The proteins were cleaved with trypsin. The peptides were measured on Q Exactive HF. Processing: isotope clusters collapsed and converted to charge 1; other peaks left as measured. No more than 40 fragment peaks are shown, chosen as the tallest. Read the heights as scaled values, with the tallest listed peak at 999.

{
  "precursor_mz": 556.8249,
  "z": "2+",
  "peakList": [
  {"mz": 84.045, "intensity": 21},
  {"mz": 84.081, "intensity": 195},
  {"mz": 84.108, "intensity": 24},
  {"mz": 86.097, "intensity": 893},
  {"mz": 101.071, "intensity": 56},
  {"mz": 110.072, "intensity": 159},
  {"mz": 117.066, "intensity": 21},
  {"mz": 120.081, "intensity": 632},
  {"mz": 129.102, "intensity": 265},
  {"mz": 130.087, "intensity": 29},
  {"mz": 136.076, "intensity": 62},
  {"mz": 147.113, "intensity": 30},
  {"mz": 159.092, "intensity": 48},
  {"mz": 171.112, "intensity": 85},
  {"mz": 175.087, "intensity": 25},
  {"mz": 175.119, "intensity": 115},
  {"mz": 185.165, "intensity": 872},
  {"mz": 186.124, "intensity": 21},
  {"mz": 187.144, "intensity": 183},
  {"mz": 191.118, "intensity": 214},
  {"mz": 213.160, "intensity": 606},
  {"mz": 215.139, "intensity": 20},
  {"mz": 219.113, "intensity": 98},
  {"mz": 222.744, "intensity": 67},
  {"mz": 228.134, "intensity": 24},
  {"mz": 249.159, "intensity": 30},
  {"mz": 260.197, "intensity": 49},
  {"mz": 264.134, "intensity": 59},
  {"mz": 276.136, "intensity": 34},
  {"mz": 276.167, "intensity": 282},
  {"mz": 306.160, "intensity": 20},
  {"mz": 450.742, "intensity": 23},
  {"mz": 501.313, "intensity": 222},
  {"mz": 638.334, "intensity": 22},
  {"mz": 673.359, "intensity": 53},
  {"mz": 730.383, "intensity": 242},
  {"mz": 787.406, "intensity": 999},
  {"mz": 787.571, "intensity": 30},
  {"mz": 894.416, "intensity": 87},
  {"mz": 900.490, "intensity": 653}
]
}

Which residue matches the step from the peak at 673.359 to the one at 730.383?
The residue mass of glycine (G) is 57.021, which matches the gap of 57.024.

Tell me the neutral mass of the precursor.
The m/z less the proton mass (1.00728), all multiplied by 2, is 1111.635 Da.

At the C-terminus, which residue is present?
Arginine (R).

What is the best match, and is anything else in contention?
#1 LVIGGGDGGVLR [near certain]

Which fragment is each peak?
86.10 imm. L/I
171.11 internal IG
175.12 y(1)
185.17 a(2)
213.16 b(2)
228.13 internal IGG
501.31 y(5)
673.36 y(7)
730.38 y(8)
787.41 y(9)
900.49 y(10)

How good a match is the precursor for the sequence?
m/z calculated: 556.8248. Resulting error: +0.3 ppm.

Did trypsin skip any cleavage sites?
No missed cleavages.

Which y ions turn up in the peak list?
y1, y5, y7, y8, y9 and y10.

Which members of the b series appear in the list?
b2.